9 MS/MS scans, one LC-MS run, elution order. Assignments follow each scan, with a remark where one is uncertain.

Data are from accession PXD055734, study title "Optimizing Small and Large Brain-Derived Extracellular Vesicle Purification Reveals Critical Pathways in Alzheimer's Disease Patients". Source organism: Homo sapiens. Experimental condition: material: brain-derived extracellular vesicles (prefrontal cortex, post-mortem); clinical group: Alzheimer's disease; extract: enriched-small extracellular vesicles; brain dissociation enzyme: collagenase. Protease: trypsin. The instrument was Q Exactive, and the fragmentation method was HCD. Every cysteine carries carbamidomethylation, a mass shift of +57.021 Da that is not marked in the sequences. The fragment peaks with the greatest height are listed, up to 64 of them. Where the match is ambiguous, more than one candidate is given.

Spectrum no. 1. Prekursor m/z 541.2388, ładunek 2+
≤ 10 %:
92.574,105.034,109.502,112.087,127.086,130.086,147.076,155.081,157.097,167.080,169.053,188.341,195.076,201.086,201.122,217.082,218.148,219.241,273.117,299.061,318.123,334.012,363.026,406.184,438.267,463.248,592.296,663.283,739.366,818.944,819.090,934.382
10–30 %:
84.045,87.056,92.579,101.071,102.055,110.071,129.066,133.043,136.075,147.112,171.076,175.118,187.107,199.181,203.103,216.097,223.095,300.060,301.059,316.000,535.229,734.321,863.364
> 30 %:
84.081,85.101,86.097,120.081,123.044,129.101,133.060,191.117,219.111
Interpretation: FAEAQEACR (secure)
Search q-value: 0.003
Source protein: Neurocan core protein (NCAN, O14594)
Peak annotations:
immonium F 120.081
a2 191.117
b2 219.111
y7 863.364
y1 175.118
y6 734.321
immonium E 102.055
immonium Q 101.071
immonium E-H2O 84.045
immonium C(cam) 133.043
y4 535.229
y3 406.184
y5 663.283
y2-NH3 318.123
immonium R-NH3 112.087

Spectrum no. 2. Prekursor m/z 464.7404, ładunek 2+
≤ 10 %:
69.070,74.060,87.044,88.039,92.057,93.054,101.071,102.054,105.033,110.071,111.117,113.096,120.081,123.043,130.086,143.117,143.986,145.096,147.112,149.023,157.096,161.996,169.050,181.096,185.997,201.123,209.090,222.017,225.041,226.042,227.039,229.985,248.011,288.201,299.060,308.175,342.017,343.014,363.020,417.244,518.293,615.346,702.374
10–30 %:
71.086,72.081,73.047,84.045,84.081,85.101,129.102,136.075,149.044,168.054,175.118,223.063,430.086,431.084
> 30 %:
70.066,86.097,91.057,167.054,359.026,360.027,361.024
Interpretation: TPDTPEIR (outside chance)
Peak annotations:
immonium L/I 86.097
immonium P 70.066
immonium E-H2O 84.045
y1 175.118
y2 288.201
y5^2 308.175
immonium E 102.054
y5 615.346
b2-H2O 181.096
immonium D 88.039
a1 74.060
y3 417.244

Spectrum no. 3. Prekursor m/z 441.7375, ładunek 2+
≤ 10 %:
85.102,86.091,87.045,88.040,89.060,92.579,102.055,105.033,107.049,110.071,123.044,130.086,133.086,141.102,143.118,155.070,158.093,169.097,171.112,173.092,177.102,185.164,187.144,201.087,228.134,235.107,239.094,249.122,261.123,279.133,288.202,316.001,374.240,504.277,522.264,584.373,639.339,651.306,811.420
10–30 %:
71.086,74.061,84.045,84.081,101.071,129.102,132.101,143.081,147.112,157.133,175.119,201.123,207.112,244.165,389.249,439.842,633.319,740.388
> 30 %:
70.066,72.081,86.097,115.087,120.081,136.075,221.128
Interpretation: AATSRYTL (uncertain)
Peak annotations:
immonium L/I 86.097
immonium Y 136.075
a2 115.087
immonium T 74.061
b2 143.081
y6 740.388
y1 132.101
y5 639.339
y7 811.420

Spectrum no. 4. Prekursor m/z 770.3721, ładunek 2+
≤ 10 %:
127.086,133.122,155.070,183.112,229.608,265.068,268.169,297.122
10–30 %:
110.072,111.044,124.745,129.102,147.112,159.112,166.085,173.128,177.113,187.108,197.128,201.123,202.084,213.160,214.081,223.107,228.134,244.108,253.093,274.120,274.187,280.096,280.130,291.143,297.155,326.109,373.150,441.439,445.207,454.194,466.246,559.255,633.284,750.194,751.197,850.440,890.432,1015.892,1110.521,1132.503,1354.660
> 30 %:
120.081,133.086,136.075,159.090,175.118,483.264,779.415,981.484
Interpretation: SVGWEMAPAGAPGPGR (probable)
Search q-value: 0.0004
Source protein: Immunoglobulin superfamily member 8 (IGSF8, Q969P0)
Peak annotations:
y9 779.415
immonium W 159.090
y1 175.118
y5 483.264
y11 981.484
y10 850.440
y12 1110.521
a2 159.112
y5-NH3 466.246
int. GWE 373.150
b2 187.108
int. APAG 297.155
b5 559.255

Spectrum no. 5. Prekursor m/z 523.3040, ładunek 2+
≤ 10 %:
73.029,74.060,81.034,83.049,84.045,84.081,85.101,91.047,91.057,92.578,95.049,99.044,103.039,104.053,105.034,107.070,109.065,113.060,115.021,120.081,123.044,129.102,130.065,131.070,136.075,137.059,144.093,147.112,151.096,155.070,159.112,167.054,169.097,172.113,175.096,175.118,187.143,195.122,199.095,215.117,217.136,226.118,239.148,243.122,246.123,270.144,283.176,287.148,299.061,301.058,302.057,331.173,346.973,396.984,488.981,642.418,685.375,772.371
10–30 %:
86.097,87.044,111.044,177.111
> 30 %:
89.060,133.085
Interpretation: no confident match

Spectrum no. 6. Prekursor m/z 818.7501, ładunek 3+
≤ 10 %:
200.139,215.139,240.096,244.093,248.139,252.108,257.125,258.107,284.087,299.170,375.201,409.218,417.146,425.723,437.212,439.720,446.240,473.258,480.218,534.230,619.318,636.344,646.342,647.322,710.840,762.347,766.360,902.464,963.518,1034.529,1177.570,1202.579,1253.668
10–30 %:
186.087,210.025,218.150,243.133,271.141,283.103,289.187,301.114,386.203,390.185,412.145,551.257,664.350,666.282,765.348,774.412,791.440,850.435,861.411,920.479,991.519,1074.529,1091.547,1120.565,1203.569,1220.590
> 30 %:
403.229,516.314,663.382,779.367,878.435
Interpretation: YFDPKQTDVLQQLSIQM[Oxidation]ANAK (uncertain)
Peak annotations:
y8 878.435
b6 779.367
y4 403.229
y9 991.519
y2 218.150
y8-NH3 861.411
y4-NH3 386.203
b6^2 390.185
b6-NH3 762.347
y8^2 439.720
y16^2 902.464
int. ANA 257.125
y2-H2O 200.139

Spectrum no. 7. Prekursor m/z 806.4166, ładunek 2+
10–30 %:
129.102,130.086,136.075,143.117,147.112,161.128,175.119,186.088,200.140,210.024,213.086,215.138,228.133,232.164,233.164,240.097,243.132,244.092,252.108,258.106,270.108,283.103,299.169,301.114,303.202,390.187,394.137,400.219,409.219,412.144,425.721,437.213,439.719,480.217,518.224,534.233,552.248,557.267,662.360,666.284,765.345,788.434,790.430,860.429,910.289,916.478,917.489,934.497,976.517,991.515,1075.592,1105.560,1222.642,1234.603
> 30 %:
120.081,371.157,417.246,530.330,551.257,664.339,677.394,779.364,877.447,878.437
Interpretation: unknown

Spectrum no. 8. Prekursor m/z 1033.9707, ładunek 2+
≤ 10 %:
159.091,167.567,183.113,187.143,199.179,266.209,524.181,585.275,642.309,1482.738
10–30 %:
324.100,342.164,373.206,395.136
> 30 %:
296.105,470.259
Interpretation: CYAEDLNGELFLGDPPEK (probable)
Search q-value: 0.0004
Source protein: Brevican core protein (BCAN, Q96GW7)
Peak annotations:
y4 470.259
a2 296.105
b3 395.136
y3 373.206
b2 324.100
y6 642.309
b4 524.181

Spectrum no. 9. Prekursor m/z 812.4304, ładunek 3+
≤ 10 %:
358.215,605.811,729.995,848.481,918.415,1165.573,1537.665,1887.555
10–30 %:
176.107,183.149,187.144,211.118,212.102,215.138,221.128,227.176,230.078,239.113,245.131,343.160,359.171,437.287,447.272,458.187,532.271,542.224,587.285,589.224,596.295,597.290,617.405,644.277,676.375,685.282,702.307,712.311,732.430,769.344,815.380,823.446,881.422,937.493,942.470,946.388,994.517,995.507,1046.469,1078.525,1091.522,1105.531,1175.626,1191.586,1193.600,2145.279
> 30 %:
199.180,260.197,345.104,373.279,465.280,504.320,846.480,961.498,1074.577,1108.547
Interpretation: GGTGLGKGMTTLLSSLGAQCVIASR (uncertain)
Peak annotations:
y9 961.498
b12 1074.577
b21^2 995.507